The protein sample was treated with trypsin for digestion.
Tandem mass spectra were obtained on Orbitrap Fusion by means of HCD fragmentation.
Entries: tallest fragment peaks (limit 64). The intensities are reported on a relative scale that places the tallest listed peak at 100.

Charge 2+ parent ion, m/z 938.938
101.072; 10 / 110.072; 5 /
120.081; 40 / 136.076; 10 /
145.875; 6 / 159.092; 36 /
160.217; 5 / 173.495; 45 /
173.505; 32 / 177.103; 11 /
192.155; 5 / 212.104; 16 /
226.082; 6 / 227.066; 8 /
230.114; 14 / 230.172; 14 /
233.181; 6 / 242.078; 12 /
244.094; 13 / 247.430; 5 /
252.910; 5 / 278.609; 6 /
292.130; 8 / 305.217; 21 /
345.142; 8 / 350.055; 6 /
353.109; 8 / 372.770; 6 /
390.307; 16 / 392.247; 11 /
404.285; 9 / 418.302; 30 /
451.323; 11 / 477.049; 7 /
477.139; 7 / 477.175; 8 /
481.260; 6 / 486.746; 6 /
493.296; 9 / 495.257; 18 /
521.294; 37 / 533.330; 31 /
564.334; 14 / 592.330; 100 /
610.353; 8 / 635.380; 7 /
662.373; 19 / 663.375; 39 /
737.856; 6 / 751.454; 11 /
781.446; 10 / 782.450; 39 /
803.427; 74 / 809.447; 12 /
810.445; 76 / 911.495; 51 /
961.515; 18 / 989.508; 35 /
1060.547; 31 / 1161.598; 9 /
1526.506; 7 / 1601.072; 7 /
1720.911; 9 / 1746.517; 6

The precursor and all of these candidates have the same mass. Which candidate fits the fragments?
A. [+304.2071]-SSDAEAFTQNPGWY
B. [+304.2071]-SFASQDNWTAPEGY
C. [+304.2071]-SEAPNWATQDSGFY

Candidate C: [+304.2071]-SEAPNWATQDSGFY.

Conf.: 0.99
Annotated peaks: b1 = 392.25, b2 = 521.29, b3 = 592.33, b5 = 803.43, b6 = 989.51, b7 = 1060.55, b8 = 1161.60, a2 = 493.30, a3 = 564.33, a6 = 961.52, internal-SGF = 292.13, internal-TQD = 345.14, Q immonium = 101.07, F immonium = 120.08, Y immonium = 136.08, W immonium = 159.09, tag ion = 305.22